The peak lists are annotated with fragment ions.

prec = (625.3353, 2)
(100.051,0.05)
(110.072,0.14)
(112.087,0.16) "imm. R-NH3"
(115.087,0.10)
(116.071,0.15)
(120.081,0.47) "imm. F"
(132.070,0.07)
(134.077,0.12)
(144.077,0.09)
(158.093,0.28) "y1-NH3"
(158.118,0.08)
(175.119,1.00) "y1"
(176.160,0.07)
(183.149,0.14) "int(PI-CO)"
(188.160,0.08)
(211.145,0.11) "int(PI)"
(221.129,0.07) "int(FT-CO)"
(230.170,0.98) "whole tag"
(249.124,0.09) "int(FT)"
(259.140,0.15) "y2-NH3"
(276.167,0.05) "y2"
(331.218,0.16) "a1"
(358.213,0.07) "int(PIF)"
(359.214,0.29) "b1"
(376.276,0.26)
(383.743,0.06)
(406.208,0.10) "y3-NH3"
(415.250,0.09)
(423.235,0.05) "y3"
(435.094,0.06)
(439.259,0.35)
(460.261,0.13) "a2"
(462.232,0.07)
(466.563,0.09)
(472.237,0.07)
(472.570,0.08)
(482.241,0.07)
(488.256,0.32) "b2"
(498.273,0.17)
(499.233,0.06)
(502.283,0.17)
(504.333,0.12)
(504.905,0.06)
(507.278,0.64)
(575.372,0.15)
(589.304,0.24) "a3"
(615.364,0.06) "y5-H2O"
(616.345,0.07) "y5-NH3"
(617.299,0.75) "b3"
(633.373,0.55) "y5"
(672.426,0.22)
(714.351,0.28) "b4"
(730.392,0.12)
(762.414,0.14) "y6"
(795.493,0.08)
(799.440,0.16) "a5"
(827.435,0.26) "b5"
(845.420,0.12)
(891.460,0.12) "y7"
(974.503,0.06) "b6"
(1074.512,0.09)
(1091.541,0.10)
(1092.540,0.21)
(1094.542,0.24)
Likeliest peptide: (+229.16)-EEEPIFTR, 99%
Theoretical neutral mass: 1248.6553 Da | Precursor mass error: +0.6 ppm | Backbone bonds with an ion: 7 of 7 | Taxon: Mus musculus | Neutral mass: 1248.656 Da | Residues whose order the peaks leave open: none

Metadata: Sampled organism(s): Mus musculus. Conditions of this sample: strain: C57BL/6 background; material: tibialis anterior muscle; health: mixed: healthy and Duchenne muscular dystrophy models; time: 80 weeks of age; multiplexed genotypes: wild type, mdx, mdx52 (3 mice each); fraction: IEF fraction 30. enzyme=trypsin. Acquisition: HCD on Q Exactive.